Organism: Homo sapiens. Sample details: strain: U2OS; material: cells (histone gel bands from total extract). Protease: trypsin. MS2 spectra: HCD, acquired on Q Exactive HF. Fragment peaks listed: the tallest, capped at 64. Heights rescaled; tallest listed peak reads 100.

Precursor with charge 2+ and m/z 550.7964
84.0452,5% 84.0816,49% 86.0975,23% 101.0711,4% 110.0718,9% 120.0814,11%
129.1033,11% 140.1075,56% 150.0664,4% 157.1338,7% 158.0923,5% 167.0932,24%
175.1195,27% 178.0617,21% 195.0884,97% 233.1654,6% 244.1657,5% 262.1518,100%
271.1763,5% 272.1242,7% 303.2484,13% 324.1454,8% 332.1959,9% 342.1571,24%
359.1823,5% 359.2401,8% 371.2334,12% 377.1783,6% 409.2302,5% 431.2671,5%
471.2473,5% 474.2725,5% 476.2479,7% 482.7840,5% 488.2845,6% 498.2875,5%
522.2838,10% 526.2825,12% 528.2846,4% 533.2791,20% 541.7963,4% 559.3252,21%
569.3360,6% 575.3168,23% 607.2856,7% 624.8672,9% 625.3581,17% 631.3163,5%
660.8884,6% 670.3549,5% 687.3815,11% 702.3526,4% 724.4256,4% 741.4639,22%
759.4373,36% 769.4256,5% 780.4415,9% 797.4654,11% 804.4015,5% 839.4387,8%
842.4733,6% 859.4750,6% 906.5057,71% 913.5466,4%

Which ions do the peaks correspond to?
- y1 +R, 175.12
- y2 +S, 262.15
- y3 +D, 377.18
- y4 +V, 476.25
- y5 +V, 575.32
- y6 +K[+56.0262], 759.44
- y7 +F, 906.51
- y8++ +H, 522.28
- b2 +GH, 195.09
- b3 +F, 342.16
- b4 +K[+56.0262], 526.28
- b7 +VVD, 839.44
- y1-NH3, 158.09
- b3-H2O, 324.15
- a2, 167.09
- a4, 498.29
- precursor-H2O++, 541.80
- FK[+56.0262] internal, 332.20
- FK[+56.0262]V internal, 431.27
- H immonium, 110.07
- F immonium, 120.08

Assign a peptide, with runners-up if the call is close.
1) GHFK[+56.0262]VVDSR (confidence 0.90)

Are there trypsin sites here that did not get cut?
Missed cleavages: none.